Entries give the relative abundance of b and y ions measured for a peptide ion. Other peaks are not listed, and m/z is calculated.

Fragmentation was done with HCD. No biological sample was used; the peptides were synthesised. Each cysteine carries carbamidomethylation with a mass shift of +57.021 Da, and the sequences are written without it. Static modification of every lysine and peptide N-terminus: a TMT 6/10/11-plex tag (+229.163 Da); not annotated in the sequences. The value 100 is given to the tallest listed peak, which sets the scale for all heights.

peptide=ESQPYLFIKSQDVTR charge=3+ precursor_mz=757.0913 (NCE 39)
175.119  51 y1 | 276.167  10 y2 | 359.213  43 b1 | 375.235  54 y3 | 446.245  45 b2 | 490.262  7 y4 | 574.303  100 b3 | 618.321  3 y5 | 671.356  9 b4 | 705.353  13 y6 |
834.419  28 b5 | 848.485  5 y12²⁺ | 947.504  17 b6 | 948.019  3 b12²⁺ | 1062.610  10 y7 | 1094.572  10 b7 | 1175.695  6 y8 | 1207.656  3 b8 | 1322.763  14 y9 | 1435.847  4 y10 |
1695.963  5 y12

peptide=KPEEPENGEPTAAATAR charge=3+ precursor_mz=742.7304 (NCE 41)
175.119  33 y1 | 246.156  6 y2 | 294.218  18 b1²⁺ | 331.185  1 y7²⁺ | 342.744  2 b2²⁺ | 347.204  6 y3 | 379.711  4 y8²⁺ | 407.265  46 b3²⁺ | 418.241  10 y4 | 471.787  52 b4²⁺ |
489.278  15 y5 | 520.313  19 b5²⁺ | 560.315  22 y6 | 584.834  27 b6²⁺ | 587.428  55 b1 | 641.856  27 b7²⁺ | 661.363  26 y7 | 670.367  23 b8²⁺ | 734.888  33 b9²⁺ | 758.416  100 y8 |
783.414  2 b10²⁺ | 813.523  10 b3 | 833.938  3 b11²⁺ | 869.457  4 b12²⁺ | 887.458  6 y9 | 942.566  14 b4 | 944.480  16 y10 | 1026.536  2 b16²⁺ | 1058.522  15 y11 | 1168.661  2 b6 |
1187.565  6 y12 | 1282.704  2 b7 | 1284.618  18 y13 | 1339.726  1 b8 | 1413.661  3 y14 | 1468.768  2 b9 | 1542.703  1 y15 | 1639.756  8 y16

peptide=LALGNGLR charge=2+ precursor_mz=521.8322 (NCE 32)
175.119  100 y1 | 288.203  4 y2 | 343.254  60 b1 | 345.224  6 y3 | 414.291  39 b2 | 459.267  4 y4 | 516.289  27 y5 | 527.375  41 b3 | 584.397  23 b4 | 629.373  29 y6 |
698.440  26 b5 | 700.410  90 y7 | 755.461  94 b6 | 868.545  52 b7

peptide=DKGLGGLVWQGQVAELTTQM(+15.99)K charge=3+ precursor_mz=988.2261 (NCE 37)
345.197  13 b1 | 376.276  29 y1 | 380.242  2 b3²⁺ | 436.784  5 b4²⁺ | 465.295  3 b5²⁺ | 493.805  24 b6²⁺ | 523.311  9 y2 | 550.347  83 b7²⁺ | 599.882  100 b8²⁺ | 651.370  7 y3 |
692.921  32 b9²⁺ | 702.455  6 b2 | 752.417  11 y4 | 756.951  40 b10²⁺ | 759.477  4 b3 | 785.461  26 b11²⁺ | 849.491  40 b12²⁺ | 853.465  18 y5 | 872.561  7 b4 | 899.025  11 b13²⁺ |
929.582  4 b5 | 934.543  8 b14²⁺ | 966.549  9 y6 | 986.604  10 b6 | 989.037  7 y15²⁺ | 999.065  6 b15²⁺ | 1055.607  2 b16²⁺ | 1095.592  6 y7 | 1099.688  19 b7 | 1166.629  9 y8 |
1198.756  26 b8 | 1265.697  2 y9 | 1384.835  6 b9 | 1450.777  2 y11 | 1512.894  2 b10

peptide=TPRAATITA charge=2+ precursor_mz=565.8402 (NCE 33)
191.103  61 y2 | 304.187  4 y3 | 328.208  5 b4²⁺ | 331.218  27 b1 | 363.727  5 b5²⁺ | 414.250  24 b6²⁺ | 470.793  50 b7²⁺ | 521.316  100 b8²⁺ | 584.372  2 b3 | 726.446  1 b5 |
800.462  26 y8 | 827.494  6 b6 | 940.578  13 b7

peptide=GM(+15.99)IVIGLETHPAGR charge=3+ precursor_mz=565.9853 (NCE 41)
175.119  18 y1 | 200.619  2 y4²⁺ | 232.140  5 y2 | 269.148  5 y5²⁺ | 287.192  10 b1 | 303.178  6 y3 | 319.672  1 y6²⁺ | 400.230  100 y4 | 434.227  47 b2 | 469.246  2 y9²⁺ |
537.289  19 y5 | 547.311  54 b3 | 638.337  24 y6 | 646.380  32 b4 | 759.464  7 b5 | 767.379  16 y7 | 816.485  16 b6 | 880.464  5 y8 | 929.569  3 b7 | 937.485  23 y9 |
1050.569  10 y10 | 1058.612  2 b8 | 1149.637  1 y11

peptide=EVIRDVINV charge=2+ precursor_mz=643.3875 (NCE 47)
118.086  3 y1 | 232.129  10 y2 | 359.213  62 b1 | 364.237  17 b4²⁺ | 421.750  100 b5²⁺ | 458.281  89 b2 | 471.285  12 b6²⁺ | 527.827  7 b7²⁺ | 571.365  46 b3 | 584.848  3 b8²⁺ |
715.410  3 y6 | 727.466  2 b4 | 828.494  8 y7 | 842.493  8 b5 | 927.562  7 y8 | 941.562  4 b6

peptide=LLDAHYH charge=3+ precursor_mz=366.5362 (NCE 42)
156.077  99 y1 | 228.603  30 y3²⁺ | 264.122  2 y4²⁺ | 319.140  31 y2 | 343.254  100 b1 | 456.199  2 y3 | 456.338  20 b2 | 571.365  35 b3 | 642.402  2 b4